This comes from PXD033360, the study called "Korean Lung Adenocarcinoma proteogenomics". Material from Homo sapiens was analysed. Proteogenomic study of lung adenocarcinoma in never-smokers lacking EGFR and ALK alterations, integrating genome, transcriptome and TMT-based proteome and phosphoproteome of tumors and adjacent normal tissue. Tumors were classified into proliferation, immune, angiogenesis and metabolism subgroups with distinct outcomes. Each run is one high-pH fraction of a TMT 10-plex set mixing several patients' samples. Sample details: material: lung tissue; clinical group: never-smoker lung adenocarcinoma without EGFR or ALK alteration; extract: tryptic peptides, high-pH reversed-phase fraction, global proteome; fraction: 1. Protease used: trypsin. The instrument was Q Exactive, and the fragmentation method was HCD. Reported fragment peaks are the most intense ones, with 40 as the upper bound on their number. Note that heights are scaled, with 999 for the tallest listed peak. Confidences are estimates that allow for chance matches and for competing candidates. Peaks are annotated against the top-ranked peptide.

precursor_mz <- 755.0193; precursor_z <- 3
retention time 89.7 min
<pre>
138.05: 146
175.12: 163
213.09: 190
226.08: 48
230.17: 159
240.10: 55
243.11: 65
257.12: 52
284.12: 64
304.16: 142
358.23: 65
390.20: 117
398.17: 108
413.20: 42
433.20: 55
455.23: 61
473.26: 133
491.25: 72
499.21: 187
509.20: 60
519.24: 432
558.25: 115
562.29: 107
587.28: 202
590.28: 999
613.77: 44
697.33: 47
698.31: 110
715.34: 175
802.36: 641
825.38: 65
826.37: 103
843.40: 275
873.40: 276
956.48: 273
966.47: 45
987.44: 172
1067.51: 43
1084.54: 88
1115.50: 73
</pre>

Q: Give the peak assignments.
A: y1 at 175.12; int PD at 213.09; cleaved tag at 230.17; int NQ at 243.11; int QQ at 257.12; int APD at 284.12; y2 at 304.16; b1 at 390.20; int PDAN at 398.17; y3 at 433.20; a2 at 491.25; b2 at 519.24; a3 at 562.29; y5-64 at 587.28; b3 at 590.28; y6-64 at 715.34; b5 at 802.36; y7-64 at 843.40; b6 at 873.40; y8-64 at 956.48; b7 at 987.44; y9-64 at 1084.54; b8 at 1115.50

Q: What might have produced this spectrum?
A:
1) [TMT6plex]-C[Carbamidomethyl]EAPDANQQLQQAM[Oxidation]EER - 0.90

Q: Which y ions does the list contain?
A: y1, y2 and y3.

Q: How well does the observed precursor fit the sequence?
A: Error +6.7 ppm vs. calculated m/z 755.0142.